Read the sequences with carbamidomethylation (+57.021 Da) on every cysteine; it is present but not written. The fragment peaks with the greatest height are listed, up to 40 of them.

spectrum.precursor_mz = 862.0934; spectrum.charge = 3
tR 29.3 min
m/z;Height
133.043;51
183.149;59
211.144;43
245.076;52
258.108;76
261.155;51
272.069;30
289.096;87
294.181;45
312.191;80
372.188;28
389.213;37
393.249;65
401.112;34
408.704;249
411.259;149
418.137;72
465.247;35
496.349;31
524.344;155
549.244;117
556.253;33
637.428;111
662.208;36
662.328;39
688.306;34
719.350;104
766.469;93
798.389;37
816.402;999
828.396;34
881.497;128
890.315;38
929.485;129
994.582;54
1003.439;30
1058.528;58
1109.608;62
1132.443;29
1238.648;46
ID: PITVILEDIDECQELPGLCQGGK (very high)
Mods: only the fixed ones; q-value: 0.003; Protein: Fibrillin-1 (FBN1, P35555); Location: 1599-1621; Species: Homo sapiens; Measured neutral mass: 2583.258 Da; Specificity: one end was not made by the enzyme; Residues whose order the peaks leave open: P1-I2, C12-Q13, G21-K23
Fragment annotation: y8 (816.402), y8^2 (408.704), b5 (524.344), b4 (411.259), y9 (929.485), b8 (881.497), y5 (549.244), b6 (637.428), y7 (719.350), b7 (766.469), internal CQ (289.096), b3 (312.191), internal QE (258.108), internal ECQ (418.137), b4-18 (393.249), b10 (1109.608), a2 (183.149), y10 (1058.528), b9 (994.582), internal ED (245.076), imm(C(cam)) (133.043), y3 (261.155), b11 (1238.648), b3-18 (294.181), b2 (211.144), y6 (662.328), y4 (389.213), y9^2 (465.247), internal PGLCQ (556.253), a5 (496.349), y4-17 (372.188)

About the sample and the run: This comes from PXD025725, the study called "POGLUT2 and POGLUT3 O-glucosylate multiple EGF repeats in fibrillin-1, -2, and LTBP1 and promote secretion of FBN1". The sample material stems from Homo sapiens. Sample conditions: strain: HEK293T; material: recombinant protein purified from conditioned medium; genotype: POGLUT2 and POGLUT3 double knockout; protein: FBN1 C-terminal fragment. Protein digestion was performed with trypsin. How were the spectra acquired? On Q Exactive, using HCD.